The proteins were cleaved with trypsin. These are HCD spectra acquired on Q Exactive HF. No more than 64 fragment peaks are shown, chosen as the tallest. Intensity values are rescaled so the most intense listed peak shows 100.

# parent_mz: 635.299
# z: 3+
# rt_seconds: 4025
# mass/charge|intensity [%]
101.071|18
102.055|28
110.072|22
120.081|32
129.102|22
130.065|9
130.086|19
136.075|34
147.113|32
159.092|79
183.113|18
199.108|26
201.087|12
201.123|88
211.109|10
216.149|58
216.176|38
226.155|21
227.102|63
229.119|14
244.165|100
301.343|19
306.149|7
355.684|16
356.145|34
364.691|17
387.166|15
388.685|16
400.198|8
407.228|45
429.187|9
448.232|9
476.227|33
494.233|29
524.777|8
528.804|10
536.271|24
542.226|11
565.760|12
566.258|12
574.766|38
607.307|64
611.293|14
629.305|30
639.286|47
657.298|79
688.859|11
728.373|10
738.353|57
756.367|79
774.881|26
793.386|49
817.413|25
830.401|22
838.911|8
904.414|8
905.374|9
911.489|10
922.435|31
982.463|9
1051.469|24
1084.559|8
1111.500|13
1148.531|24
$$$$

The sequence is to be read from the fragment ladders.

The precursor ion at m/z 635.299 carries charge 3+, so its neutral mass is 1902.875 Da.

Here is the y series, read from the C-terminus and starting from water plus a proton (19.018):
y1 147.113: +128.095 = K
y2 244.165: +97.052 = P
y3 407.228: +163.063 = Y
y4 536.271: +129.043 = E
y5 607.307: +71.036 = A
y6 793.386: +186.079 = W
y7 922.435: +129.049 = E
y8 1051.469: +129.034 = E
y9 1148.531: +97.062 = P
Last y -> MH+ (whole peptide): 755.35 = an unassigned stretch

Reading from the N-terminal end, the b series starts at a proton (1.007):
b2 229.119: +228.112 = a gap (could be D + L/I, or E + V, or M + P, in either order)
b4 494.233: +265.114 = a gap (could be H + Q, in either order)
b5 657.298: +163.065 = Y
b6 756.367: +99.069 = V
b8 982.463: +226.096 = a gap (could be E + P, in either order)
b9 1111.500: +129.037 = E

These singly charged ions give only part of the sequence: [228.112 Da][265.114 Da]YVPEEWAEYPK.

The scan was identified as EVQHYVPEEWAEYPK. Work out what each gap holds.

228.112 = EV (calculated 228.111)
265.114 = QH (calculated 265.117)
Calculated mass 1902.879 Da; observed 1902.875 Da.

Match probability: 99%
Fragment matches: immonium Q at 101.071; a1 at 102.055; immonium H at 110.072; y1-H2O at 129.102; y1-NH3 at 130.086; immonium Y at 136.075; y1 at 147.113; immonium W at 159.092; int. PE-CO at 199.108; int. AE at 201.087; a2 at 201.123; b2-H2O at 211.109; y2-H2O at 226.155; int. PE at 227.102; b2 at 229.119; y2 at 244.165; int. PEE at 356.145; int. EWA at 387.166; y6-NH3²⁺ at 388.685; int. HYV at 400.198; y3 at 407.228; int. QHY at 429.187; b4-H2O at 476.227; b4 at 494.233; y4 at 536.271; int. PEEW at 542.226; y9-H2O²⁺ at 565.760; y9-NH3²⁺ at 566.258; y9²⁺ at 574.766; y5 at 607.307; a5 at 629.305; b5-H2O at 639.286; b5 at 657.298; a6 at 728.373; b6-H2O at 738.353; b6 at 756.367; y6 at 793.386; y7-H2O at 904.414; y7 at 922.435; b8 at 982.463; y8 at 1051.469; b9 at 1111.500; y9 at 1148.531